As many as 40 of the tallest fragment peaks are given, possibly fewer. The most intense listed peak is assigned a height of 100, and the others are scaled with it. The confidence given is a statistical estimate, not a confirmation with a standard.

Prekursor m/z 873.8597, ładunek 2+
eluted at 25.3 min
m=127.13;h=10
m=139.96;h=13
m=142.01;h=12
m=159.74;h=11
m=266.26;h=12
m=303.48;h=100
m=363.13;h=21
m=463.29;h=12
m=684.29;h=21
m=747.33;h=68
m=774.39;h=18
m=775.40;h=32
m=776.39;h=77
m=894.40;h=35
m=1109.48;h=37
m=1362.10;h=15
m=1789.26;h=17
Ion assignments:
747.33	y8
894.40	y9
1109.48	y11
363.13	b3
684.29	y13-NH3^2
Suggested sequence: M(+15.99)SQM(+15.99)QSQFGGGNDAEK
Chance of being right: 90%
Modifications: oxidation on M1 and oxidation on M4
Share of listed intensity explained: 36%
Bonds covered: 4 of 15
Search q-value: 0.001
Protein: GEO07442p1 (PDCD-5, Q9VUZ8)
Species: Drosophila melanogaster

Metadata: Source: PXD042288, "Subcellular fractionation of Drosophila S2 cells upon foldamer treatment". The biological material was derived from Drosophila melanogaster. Sample conditions: material: cultured cells; medium: Schneider's Drosophila medium; time: 48 h. Protease for the digest: trypsin. Mass spectrometer Q Exactive HF, fragmentation HCD.